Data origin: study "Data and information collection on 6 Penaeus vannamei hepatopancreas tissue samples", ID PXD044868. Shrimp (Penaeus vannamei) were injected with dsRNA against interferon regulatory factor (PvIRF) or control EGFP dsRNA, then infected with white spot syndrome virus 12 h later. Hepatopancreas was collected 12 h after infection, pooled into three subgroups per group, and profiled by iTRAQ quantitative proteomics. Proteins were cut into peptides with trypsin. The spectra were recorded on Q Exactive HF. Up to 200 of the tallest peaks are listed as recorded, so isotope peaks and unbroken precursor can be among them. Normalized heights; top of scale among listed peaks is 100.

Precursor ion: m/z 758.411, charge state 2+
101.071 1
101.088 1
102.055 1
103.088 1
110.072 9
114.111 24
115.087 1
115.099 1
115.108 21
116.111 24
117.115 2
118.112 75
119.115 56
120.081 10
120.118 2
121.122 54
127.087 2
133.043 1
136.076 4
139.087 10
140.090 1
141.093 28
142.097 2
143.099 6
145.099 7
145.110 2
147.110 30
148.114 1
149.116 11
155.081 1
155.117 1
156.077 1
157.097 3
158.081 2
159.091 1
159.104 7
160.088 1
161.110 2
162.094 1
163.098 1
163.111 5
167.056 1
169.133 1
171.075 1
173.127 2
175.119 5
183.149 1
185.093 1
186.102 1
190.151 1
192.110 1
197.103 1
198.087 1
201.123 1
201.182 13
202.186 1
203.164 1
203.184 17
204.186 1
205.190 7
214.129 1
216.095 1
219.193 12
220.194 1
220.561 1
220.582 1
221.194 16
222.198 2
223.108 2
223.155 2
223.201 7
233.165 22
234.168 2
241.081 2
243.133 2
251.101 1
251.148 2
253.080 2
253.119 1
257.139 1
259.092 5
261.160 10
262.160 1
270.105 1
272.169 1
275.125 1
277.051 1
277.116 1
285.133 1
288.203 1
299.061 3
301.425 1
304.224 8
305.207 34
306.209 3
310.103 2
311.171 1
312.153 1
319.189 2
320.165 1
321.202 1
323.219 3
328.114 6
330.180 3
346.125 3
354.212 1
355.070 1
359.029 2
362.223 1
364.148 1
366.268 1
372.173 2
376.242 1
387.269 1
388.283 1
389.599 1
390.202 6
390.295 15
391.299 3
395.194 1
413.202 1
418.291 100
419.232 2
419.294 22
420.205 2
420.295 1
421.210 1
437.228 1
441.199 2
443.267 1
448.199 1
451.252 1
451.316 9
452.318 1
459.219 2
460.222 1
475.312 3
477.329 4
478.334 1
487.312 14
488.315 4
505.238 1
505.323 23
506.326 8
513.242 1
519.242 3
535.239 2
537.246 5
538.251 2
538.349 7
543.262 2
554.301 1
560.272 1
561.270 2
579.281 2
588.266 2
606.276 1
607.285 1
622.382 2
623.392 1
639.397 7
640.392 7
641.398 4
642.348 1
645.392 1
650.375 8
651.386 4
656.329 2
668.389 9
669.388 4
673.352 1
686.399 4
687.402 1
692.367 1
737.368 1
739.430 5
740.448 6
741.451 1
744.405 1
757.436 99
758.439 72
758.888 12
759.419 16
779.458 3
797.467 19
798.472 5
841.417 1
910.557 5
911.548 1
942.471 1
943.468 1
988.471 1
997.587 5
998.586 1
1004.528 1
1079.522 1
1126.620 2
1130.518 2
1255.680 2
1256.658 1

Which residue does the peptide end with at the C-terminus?
K, lysine.

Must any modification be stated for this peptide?
Yes, it has an iTRAQ 8-plex tag on K11.

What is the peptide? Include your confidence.
FIEESIGTTSK[+304.2054] [confident, 99%]

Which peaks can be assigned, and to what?
y1 451.316 | y2 538.349 | y3 639.397 | y4 740.448 | y5 797.467 | y6 910.557 | y7 997.587 | y8 1126.620 | y9 1255.680 | b2 261.160 | b3 390.202 | b4 519.242 | b5 606.276 | y3-NH3 622.382 | y5-H2O 779.458 | b5-H2O 588.266 | a2 233.165 | E immonium 102.055 | tag reporter 114.111 | tag reporter 115.108 | tag reporter 116.111 | tag reporter 117.115 | tag reporter 118.112 | tag reporter 119.115 | tag reporter 120.118 | tag reporter 121.122 | a2 isotope 234.168 | b2 isotope 262.160 | y1 isotope 452.318 | b5 isotope 607.285 | y4 isotope 741.451 | y5 isotope 798.472 | y7 isotope 998.586

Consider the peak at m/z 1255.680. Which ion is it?
m/z 1255.680 = y9; the last 9 residues (EESIGTTSK), charge 1+.

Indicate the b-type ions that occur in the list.
b2, b3, b4 and b5.

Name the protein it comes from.
Major facilitator superfamily (MFS) profile domain-containing protein (C7M84_020051, A0A423SD31), residues 260 to 270.

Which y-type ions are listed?
y1, y2, y3, y4, y5, y6, y7, y8 and y9.